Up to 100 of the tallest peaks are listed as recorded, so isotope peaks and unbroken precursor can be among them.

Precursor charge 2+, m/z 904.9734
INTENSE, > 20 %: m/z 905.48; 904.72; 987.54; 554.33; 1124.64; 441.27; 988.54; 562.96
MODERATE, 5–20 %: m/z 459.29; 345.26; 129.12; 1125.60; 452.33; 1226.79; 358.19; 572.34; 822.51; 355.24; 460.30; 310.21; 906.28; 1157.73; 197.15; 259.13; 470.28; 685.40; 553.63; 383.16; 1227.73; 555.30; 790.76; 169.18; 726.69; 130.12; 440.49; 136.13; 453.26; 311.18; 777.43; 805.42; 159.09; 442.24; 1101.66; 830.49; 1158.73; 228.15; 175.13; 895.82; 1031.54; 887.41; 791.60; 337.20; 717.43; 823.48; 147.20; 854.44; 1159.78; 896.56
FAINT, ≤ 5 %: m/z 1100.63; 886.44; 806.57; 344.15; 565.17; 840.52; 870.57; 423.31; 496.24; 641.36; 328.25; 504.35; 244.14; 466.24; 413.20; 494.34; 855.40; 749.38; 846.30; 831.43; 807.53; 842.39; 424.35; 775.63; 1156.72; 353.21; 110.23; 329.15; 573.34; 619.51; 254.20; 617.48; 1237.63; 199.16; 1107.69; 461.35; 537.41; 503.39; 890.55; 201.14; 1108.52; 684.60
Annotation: y1 at 175.13; y3 at 345.26; y4 at 460.30; y7 at 777.43; y8 at 890.55; y9 at 987.54; y9(2+) at 494.34; y10 at 1124.64; y10(2+) at 562.96; y11 at 1237.63; y11(2+) at 619.51; y13(2+) at 726.69; b2 at 259.13; b3 at 358.19; b4 at 459.29; b5 at 572.34; b6 at 685.40; b7 at 822.51; y3-NH3 at 328.25; b4-H2O at 441.27; b5-H2O at 554.33; imm(H) at 110.23; b4-H2O+i at 442.24; y4+i at 461.35; b5-H2O+i at 555.30; b5+i at 573.34; b7+i at 823.48; y9+i at 988.54; y10+i at 1125.60
Proposed peptide: [Formyl]-MVVTLIHPIAMDDGLR, 85%; else other, 15%
Formula: C79H133N21O23S2
Mass error: -0.1 ppm
Matched intensity: 42%
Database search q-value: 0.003
Precursor neutral mass: 1807.932 Da
Residues whose order the peaks leave open: M1-V2, A10-D12, G14-L15

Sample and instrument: The enzyme used for digestion was trypsin. Fragmentation by HCD; spectra measured on Orbitrap Fusion. The fragment scans are low resolution (about ±0.5 m/z).